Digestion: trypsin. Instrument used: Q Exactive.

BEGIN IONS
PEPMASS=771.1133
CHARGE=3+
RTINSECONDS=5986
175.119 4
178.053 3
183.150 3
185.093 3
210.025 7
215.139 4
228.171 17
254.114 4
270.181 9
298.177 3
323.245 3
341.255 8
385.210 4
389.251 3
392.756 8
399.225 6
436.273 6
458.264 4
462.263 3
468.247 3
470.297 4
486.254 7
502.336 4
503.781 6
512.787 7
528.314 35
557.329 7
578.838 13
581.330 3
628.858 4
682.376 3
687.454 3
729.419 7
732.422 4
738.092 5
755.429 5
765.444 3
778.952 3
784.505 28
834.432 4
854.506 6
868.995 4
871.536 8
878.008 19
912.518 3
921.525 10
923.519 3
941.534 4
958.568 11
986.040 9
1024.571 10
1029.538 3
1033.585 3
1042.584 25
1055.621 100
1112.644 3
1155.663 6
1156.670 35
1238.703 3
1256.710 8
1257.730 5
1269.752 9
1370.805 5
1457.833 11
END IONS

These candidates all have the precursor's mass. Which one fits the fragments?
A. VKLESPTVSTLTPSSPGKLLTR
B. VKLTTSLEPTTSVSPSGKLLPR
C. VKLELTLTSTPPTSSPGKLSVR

The answer is A. Ion matches (b and y): 32 for A, 5 for B and 7 for C.

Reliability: 99%
Assigned peaks: y10 at 1055.621, y10++ at 528.314, y11 at 1156.670, y7 at 784.505, b10 at 1042.584, y17++ at 878.008, b2 at 228.171, y11++ at 578.838, y14 at 1457.833, y9 at 958.568, y18++ at 921.525, b10-H2O at 1024.571, y19++ at 986.040, y12 at 1269.752, y8 at 871.536, y7++ at 392.756, b12 at 1256.710, b3 at 341.255, b10-H2O++ at 512.787, int PTVST at 486.254, y14++ at 729.419, b5 at 557.329, int LTPS at 399.225, y8++ at 436.273, b11 at 1155.663, b8 at 854.506, y13 at 1370.805, y21+++ at 738.092, b7 at 755.429, b12++ at 628.858, int TL at 215.139, b4 at 470.297, y17-H2O++ at 868.995, b9 at 941.534, int SPTV at 385.210, y1 at 175.119, int KLES at 458.264, y4 at 502.336, b12-H2O at 1238.703, b3-H2O at 323.245, b9-H2O++ at 462.263, b9-H2O at 923.519, int PTV at 298.177, y20-H2O++ at 1033.585, precursor-NH3+++ at 765.444, y3 at 389.251, y15++ at 778.952, y6 at 687.454, int SP at 185.093, y18-H2O++ at 912.518